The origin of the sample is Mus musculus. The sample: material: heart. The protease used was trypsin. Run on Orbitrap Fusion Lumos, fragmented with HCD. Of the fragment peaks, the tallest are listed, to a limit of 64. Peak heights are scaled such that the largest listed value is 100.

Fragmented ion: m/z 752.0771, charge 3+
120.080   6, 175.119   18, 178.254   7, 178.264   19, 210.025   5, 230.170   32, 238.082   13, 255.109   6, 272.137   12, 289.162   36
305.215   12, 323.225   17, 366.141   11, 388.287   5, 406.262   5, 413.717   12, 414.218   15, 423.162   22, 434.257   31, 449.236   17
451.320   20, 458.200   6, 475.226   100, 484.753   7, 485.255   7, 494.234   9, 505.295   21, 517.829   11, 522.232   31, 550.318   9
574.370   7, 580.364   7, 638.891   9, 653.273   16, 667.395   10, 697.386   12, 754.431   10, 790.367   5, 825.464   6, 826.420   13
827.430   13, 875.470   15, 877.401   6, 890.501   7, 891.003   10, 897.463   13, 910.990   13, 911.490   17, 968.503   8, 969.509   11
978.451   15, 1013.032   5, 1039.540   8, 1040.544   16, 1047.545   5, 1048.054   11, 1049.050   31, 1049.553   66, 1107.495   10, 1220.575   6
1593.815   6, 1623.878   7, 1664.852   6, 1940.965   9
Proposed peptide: [+304.2071]-EAPK[+304.2071]IETSSLDGENR (prob. 0.99)
PTMs: a TMTpro tag on the N-terminus and a TMTpro tag on K4 | Chemical formula: C83[13C]14H162N22[15N]4O34 | Calculated mass: 2253.2098 Da | Matched intensity: 40% | Cleavages seen: 10 of 14 | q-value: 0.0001 | Precursor neutral mass: 2253.209 Da
Ions assigned:
120.080   6 n/a, 175.119   18 y1, 178.254   7 n/a, 178.264   19 n/a, 210.025   5 n/a, 230.170   32 n/a, 238.082   13 n/a, 255.109   6 n/a, 272.137   12 y2-NH3, 289.162   36 y2
305.215   12 tag ion, 323.225   17 n/a, 366.141   11 n/a, 388.287   5 n/a, 406.262   5 a1, 413.717   12 n/a, 414.218   15 n/a, 423.162   22 n/a, 434.257   31 b1, 449.236   17 n/a
451.320   20 n/a, 458.200   6 y4-NH3, 475.226   100 y4, 484.753   7 n/a, 485.255   7 n/a, 494.234   9 n/a, 505.295   21 b2, 517.829   11 b4^2, 522.232   31 n/a, 550.318   9 n/a
574.370   7 b5^2, 580.364   7 n/a, 638.891   9 b6^2, 653.273   16 n/a, 667.395   10 n/a, 697.386   12 n/a, 754.431   10 n/a, 790.367   5 y7, 825.464   6 n/a, 826.420   13 n/a
827.430   13 n/a, 875.470   15 y13^2, 877.401   6 y8, 890.501   7 b11^2, 891.003   10 b11^2 iso1, 897.463   13 n/a, 910.990   13 y14^2, 911.490   17 y14^2 iso1, 968.503   8 n/a, 969.509   11 n/a
978.451   15 y9, 1013.032   5 n/a, 1039.540   8 n/a, 1040.544   16 n/a, 1047.545   5 n/a, 1048.054   11 n/a, 1049.050   31 n/a, 1049.553   66 n/a, 1107.495   10 y10, 1220.575   6 y11
1593.815   6 n/a, 1623.878   7 n/a, 1664.852   6 n/a, 1940.965   9 n/a
Likely also present: [+304.2071]-GTSFEAAATSGGSASSEK[+304.2071] (3+, m/z 751.72): y1 451.320, b3 550.318, y2 580.364, y3 667.395, b4 697.386, y4 754.431, y5 825.464, b6 897.463, b7 968.503, b8 1039.540